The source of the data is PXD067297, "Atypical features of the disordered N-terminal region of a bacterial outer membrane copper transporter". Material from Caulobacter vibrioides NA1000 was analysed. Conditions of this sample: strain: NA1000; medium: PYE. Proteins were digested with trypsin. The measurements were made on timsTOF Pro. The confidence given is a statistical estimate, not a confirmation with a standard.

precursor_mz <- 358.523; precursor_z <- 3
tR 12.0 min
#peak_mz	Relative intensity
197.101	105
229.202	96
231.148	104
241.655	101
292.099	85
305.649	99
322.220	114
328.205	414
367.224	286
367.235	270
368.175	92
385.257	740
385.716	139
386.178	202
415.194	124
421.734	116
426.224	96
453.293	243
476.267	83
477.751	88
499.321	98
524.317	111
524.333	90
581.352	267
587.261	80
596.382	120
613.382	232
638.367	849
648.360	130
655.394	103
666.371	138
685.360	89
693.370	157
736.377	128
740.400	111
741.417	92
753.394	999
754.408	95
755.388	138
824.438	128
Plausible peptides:
1. MTADGGRPLR (very likely)
PTMs: none | Formula: C43H76N16O14S | Calculated mass: 1072.5448 Da | Matched intensity: 51% | Protein: N-succinylglutamate 5-semialdehyde dehydrogenase 1 (astD1, Q9AAL5) | Measured neutral mass: 1072.547 Da
Annotation: 328.21 (y6++) | 385.26 (y3) | 385.72 (y7++) | 386.18 (int(DGGR)) | 524.33 (y4-NH3) | 581.35 (y5-NH3) | 638.37 (y6-NH3) | 655.39 (y6) | 753.39 (y7-NH3) | 824.44 (y8-NH3)